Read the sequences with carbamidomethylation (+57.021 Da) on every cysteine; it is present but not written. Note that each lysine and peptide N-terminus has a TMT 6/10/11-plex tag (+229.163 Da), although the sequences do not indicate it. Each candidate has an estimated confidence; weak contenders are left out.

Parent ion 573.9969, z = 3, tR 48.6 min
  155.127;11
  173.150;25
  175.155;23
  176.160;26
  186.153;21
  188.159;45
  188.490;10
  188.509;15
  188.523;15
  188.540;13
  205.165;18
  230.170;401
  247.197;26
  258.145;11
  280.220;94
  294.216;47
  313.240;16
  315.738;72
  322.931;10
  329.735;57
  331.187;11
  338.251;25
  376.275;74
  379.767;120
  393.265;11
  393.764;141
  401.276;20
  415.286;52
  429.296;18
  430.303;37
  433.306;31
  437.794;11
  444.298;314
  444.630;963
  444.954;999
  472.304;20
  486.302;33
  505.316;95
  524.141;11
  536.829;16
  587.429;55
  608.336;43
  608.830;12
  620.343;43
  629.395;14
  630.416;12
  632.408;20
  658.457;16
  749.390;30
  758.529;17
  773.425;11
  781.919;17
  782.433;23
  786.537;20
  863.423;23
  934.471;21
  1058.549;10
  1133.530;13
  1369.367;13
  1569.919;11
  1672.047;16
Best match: KAQANEDEK
How sure: 99%
Formula: C65[13C]12H129N16[15N]3O24 | Monoisotopic mass: 1718.9771 Da | Precursor error: -4.8 ppm | Intensity explained: 26% | Backbone bonds with an ion: 8 of 8 | Protein match: Cofilin 1 (CFL1, A0A671TTS1) | Protein's organism: Sparus aurata | Measured neutral mass: 1718.969 Da | Order not fixed by the main ion series: none
Peak labels:
230.170: whole tag
294.216: b1++
329.735: b2++
376.275: y1
393.764: b3++
486.302: b5++
505.316: y2
587.429: b1
608.336: b7++
608.830: b7++ 13C
620.343: y3
658.457: b2
749.390: y4
758.529: a3
786.537: b3
863.423: y5
934.471: y6

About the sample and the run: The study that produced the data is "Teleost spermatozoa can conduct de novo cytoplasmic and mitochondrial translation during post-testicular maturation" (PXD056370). Species: Sparus aurata. The proteins had been digested by trypsin. Ion dissociation was performed by HCD.